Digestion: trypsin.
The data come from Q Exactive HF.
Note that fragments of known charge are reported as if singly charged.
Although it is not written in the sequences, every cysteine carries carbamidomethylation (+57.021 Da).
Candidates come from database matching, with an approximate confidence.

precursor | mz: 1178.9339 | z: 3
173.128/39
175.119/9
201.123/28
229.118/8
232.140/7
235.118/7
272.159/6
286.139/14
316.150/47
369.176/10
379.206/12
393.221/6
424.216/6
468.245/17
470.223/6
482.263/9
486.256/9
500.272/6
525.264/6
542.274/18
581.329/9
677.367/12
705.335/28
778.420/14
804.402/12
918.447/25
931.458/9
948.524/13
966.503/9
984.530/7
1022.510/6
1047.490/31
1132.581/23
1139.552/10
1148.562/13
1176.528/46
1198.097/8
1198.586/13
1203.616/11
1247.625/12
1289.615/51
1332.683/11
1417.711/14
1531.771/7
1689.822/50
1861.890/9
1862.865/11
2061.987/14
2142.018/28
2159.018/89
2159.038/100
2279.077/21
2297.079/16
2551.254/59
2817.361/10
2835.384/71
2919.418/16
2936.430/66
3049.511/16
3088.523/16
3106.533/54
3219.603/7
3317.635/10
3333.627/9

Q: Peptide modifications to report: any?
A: The answer is no.

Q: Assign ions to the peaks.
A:
* 175.119 = y1
* 232.140 = y2
* 379.206 = y3
* 542.274 = y4
* 705.335 = y5
* 804.402 = y6
* 918.447 = y7
* 1047.490 = y8
* 1176.528 = y9
* 1289.615 = y10
* 1417.711 = y11
* 1531.771 = y12
* 1689.822 = y14
* 1861.890 = y16
* 2061.987 = y18
* 2159.038 = y19
* 1148.562 = y20^2+
* 1198.097 = y21^2+
* 1247.625 = y22^2+
* 2551.254 = y23
* 1332.683 = y24^2+
* 2835.384 = y26
* 2936.430 = y27
* 3049.511 = y28
* 3106.533 = y29
* 3219.603 = y30
* 201.123 = b2
* 316.150 = b3
* 486.256 = b5
* 984.530 = b10
* 2142.018 = y19-NH3
* 2279.077 = y20-NH3
* 1139.552 = y20-H2O^2+
* 2817.361 = y26-H2O
* 2919.418 = y27-NH3
* 3088.523 = y29-H2O
* 3317.635 = y31-NH3
* 468.245 = b5-H2O
* 581.329 = b6-H2O
* 173.128 = a2
* 229.118 = internal DL
* 235.118 = internal HP
* 272.159 = internal GLT
* 286.139 = internal DLG
* 393.221 = internal GVVH
* 470.223 = internal PSLGD
* 500.272 = internal KLEE

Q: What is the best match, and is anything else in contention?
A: TVDLGLTGNLGVVHPSLGDSANKLEENVYYFGR 99%

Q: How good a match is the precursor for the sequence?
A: The mass error is +0.2 ppm, as the calculated m/z is 1178.9336.

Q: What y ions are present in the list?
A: y1, y2, y3, y4, y5, y6, y7, y8, y9, y10, y11, y12, y14, y16, y18, y19, y20, y21, y22, y23, y24, y26, y27, y28, y29 and y30.

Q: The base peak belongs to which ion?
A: The m/z 2159.038 peak is y19, meaning the last 19 residues (PSLGDSANKLEENVYYFGR), charge 1+.